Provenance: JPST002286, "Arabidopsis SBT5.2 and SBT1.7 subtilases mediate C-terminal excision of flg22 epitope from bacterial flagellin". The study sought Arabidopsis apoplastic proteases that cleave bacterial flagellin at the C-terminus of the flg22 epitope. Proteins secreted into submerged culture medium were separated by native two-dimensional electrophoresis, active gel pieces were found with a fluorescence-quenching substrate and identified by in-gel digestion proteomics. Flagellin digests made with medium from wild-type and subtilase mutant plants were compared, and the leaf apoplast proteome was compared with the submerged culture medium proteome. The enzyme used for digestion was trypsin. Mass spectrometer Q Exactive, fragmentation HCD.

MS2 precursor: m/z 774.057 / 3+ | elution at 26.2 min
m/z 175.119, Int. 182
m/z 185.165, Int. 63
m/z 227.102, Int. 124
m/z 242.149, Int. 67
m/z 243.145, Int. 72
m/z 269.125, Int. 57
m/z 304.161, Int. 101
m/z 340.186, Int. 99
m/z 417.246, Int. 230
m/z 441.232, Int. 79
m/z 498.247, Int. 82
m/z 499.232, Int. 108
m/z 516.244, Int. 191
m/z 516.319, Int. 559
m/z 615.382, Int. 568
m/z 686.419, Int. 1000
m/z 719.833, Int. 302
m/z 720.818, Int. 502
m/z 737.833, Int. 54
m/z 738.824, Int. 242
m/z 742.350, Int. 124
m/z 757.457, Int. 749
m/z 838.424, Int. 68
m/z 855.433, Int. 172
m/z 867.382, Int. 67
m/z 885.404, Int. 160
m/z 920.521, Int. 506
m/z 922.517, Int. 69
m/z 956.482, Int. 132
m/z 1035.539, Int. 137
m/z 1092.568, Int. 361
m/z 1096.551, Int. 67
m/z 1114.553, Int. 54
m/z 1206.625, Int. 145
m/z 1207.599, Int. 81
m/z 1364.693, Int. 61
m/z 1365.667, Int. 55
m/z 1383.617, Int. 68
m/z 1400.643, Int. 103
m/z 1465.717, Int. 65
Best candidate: KNSWPELTGTNGDYAAVVIER 99%
Formula: C102H158N28O34 | Calculated monoisotopic mass: 2319.1495 Da | Cleavages seen: 15 of 20 | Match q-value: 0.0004 | Source protein: Protease inhibitor (At2g38870, Q9ZV18) | Protein positions: 8-28 | Observed mass: 2319.149 Da | Order not shown by the fragments: K1-N2, S3-E6, G9-T10
Peak annotations:
175.119: y1
227.102: int(PE)
242.149: int(AAV)
243.145: b2
304.161: y2
340.186: int(PEL)
417.246: y3
441.232: int(PELT)
498.247: b4-H2O
499.232: b4-NH3
516.319: y4
615.382: y5
686.419: y6
742.350: b6
757.457: y7
855.433: b7
920.521: y8
956.482: b8
1035.539: y9
1092.568: y10
1114.553: b10
1364.693: y13
1383.617: b13-NH3
1400.643: b13
1465.717: y14